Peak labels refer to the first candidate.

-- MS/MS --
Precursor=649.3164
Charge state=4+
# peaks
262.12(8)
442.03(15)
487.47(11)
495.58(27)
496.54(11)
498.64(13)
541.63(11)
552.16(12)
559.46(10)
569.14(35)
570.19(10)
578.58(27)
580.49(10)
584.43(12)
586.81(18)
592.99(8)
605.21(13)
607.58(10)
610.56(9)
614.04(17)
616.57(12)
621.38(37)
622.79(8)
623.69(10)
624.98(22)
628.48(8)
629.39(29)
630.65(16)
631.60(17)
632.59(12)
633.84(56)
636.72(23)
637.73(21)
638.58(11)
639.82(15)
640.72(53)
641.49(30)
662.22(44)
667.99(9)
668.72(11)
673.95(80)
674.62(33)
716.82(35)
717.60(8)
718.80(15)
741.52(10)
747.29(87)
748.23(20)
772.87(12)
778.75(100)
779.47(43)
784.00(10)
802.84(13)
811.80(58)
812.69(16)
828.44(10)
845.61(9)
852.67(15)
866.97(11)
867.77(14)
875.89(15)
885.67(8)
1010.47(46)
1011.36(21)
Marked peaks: b2 (262.12), b8^2+ (487.47), b10^2+ (580.49), b11^2+ (636.72), y11^2+ (662.22), y18^3+ (673.95), y13^2+ (747.29), y20^3+ (778.75), y14^2+ (811.80), b7-NH3 (828.44), y15^2+ (875.89), y18^2+ (1010.47)
Plausible peptides: {"NM[Oxidation]WKPTAQEGLWFHGGNLHQAR": "99%"}
Formula: C116H168N36O31S
Error: -1.2 ppm
Share of listed intensity explained: 35%
Backbone bonds with an ion: 7 of 21
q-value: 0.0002
Measured neutral mass: 2593.236 Da
Order not shown by the fragments: N1-M2, W3-K4, P5-A7, W12-R22

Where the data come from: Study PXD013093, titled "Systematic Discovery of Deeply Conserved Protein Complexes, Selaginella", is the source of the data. The sample was obtained from Selaginella moellendorffii. Experimental condition: run type: fraction series; material: green tissue; extract: native protein extract, size exclusion chromatography; fraction: SEC fraction 23. For digestion, trypsin was used. Source instrument: Orbitrap Fusion Lumos. Fragment tolerance: 0.5 m/z.